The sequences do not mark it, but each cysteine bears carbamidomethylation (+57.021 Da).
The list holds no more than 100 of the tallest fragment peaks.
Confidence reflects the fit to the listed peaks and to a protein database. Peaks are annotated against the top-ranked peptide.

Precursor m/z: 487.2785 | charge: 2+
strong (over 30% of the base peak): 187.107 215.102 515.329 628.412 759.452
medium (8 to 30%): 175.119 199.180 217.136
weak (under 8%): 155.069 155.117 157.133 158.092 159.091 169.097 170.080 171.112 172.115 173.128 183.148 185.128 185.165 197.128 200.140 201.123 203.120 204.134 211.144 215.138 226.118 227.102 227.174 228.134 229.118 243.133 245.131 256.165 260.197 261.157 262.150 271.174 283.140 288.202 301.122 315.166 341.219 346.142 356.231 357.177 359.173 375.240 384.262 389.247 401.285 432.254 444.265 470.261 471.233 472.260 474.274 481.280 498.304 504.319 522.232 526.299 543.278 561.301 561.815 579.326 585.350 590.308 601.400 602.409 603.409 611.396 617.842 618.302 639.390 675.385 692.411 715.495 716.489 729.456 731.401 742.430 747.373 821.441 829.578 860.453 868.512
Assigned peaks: 187.107 (a2) | 759.452 (y6) | 628.412 (y5) | 515.329 (y4) | 215.102 (b2) | 175.119 (y1) | 217.136 (int ML-CO) | 199.180 (int LL-CO) | 359.173 (int MLN) | 401.285 (y3) | 288.202 (y2) | 346.142 (b3) | 245.131 (int ML) | 498.304 (y4-NH3) | 228.134 (int LN) | 227.174 (int LL) | 271.174 (y2-NH3) | 341.219 (int LNL) | 158.092 (y1-NH3) | 742.430 (y6-NH3) | 472.260 (int MLNL) | 200.140 (int LN-CO) | 384.262 (y3-NH3)
Call: DVMLNLLR (confidence 0.99)
Mods: none; Formula: C42H76N12O12S; Calculated monoisotopic mass: 972.5426 Da; Error: -0.2 ppm; Share of listed intensity explained: 75%; Cleavages seen: 6 of 7; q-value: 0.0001; Neutral mass: 972.542 Da; Residues the ladder does not order: D1-V2

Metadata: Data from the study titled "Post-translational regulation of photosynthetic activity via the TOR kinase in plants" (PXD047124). Organism: Nicotiana benthamiana. Recorded for this sample: material: leaf; treatment: biotin labelling; time: 2 h; extract: streptavidin enrichment of biotinylated proteins. The proteins had been digested by trypsin. MS/MS on Q Exactive, fragmentation by HCD.